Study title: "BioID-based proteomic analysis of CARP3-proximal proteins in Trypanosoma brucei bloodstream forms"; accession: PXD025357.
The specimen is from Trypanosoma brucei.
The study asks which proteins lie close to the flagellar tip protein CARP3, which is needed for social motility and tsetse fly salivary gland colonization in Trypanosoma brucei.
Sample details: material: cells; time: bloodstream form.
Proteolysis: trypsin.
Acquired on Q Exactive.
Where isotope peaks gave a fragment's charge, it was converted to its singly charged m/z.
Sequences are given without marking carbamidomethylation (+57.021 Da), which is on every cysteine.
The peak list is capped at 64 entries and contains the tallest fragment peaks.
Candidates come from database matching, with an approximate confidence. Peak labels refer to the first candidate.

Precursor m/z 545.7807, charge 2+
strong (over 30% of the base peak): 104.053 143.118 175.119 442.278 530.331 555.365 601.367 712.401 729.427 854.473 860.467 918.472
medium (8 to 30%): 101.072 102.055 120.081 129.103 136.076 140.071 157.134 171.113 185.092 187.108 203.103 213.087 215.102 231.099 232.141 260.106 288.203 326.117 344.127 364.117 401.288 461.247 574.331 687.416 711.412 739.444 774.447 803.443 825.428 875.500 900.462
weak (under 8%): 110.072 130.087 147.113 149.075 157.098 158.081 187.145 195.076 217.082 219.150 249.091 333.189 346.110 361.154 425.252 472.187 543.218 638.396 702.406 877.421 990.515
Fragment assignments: 175.12 (y1 +R), 288.20 (y2 +I), 401.29 (y3 +L), 530.33 (y4 +E), 601.37 (y5 +A), 729.43 (y6 +Q), 860.47 (y7 +M), 231.10 (b2 +ET), 711.41 (y6-H2O), 712.40 (y6-NH3), 213.09 (b2-H2O), 344.13 (b3-H2O), 472.19 (b4-H2O), 543.22 (b5-H2O), 102.06 (a1), 203.10 (a2), 260.11 (int(MQ)), 361.15 (int(TMQ)), 101.07 (imm. Q), 104.05 (imm. M)
Assignment: ETMQAELIR - 99%
Modifications: none; Theoretical neutral mass: 1089.5488 Da; Precursor error: -1.8 ppm; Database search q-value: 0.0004